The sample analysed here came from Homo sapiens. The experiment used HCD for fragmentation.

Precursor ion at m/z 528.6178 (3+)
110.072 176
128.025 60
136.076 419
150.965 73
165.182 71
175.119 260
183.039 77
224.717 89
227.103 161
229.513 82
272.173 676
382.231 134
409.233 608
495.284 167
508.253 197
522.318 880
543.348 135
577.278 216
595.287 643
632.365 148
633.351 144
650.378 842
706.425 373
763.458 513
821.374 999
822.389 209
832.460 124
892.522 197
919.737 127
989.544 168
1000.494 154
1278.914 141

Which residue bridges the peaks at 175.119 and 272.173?
The interval measures 97.054 and matches proline (P), residue mass 97.053.

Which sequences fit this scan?
PPGGAGASPELQLHPR
Chance of being right: 0.99

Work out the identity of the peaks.
y1 (175.119); y2 (272.173); y3 (409.233); y4 (522.318); y5 (650.378); y6 (763.458); y6++ (382.231); y8 (989.544); y8++ (495.284); b7 (508.253); b8 (595.287); b10 (821.374); y5-NH3 (633.351); b8-H2O (577.278); int. PE (227.103); imm H (110.072)

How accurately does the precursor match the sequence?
+6.3 ppm, based on a calculated m/z of 528.6145.